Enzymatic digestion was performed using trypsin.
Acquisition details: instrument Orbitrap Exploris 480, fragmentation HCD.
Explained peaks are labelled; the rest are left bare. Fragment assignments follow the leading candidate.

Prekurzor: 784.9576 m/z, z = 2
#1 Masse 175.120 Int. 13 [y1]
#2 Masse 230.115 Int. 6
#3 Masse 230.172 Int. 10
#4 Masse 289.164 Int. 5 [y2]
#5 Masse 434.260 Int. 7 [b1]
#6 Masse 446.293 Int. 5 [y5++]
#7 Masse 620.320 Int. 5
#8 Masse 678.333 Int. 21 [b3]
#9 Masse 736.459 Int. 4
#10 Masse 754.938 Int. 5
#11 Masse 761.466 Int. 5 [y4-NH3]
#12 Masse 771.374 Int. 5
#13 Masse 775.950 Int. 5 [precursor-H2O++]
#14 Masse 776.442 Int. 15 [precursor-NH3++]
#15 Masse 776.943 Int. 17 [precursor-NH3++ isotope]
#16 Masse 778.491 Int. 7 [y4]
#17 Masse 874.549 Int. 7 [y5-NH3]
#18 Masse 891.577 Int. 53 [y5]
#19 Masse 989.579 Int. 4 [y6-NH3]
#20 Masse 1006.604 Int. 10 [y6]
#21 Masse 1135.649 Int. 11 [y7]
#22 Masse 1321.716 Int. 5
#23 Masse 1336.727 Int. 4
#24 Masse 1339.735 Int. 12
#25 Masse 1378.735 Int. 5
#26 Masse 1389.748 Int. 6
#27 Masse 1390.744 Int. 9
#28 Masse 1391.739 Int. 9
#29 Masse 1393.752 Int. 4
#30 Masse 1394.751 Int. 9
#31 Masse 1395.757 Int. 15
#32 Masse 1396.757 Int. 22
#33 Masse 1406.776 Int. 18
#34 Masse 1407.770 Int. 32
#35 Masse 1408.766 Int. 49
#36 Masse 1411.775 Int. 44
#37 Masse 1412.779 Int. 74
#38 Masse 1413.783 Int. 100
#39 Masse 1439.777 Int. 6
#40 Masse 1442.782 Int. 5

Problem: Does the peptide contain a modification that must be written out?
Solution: Modified: yes (a TMTpro tag on the N-terminus and a TMTpro tag on K6).

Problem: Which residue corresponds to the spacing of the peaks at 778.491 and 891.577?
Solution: Peak-to-peak difference 113.086; matches leucine or isoleucine (L/I), residue mass 113.084.

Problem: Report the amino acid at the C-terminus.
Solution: Arginine, R.

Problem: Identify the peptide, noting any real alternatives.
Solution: (+304.21)-EEDIGK(+304.21)NR
Confidence in the match: 0.99

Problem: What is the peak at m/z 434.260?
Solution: The identity of the m/z 434.260 peak is b1: the first residue (E), charge 1+.

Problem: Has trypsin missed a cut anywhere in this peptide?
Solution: Missed cleavages: 1; C-terminal to K6.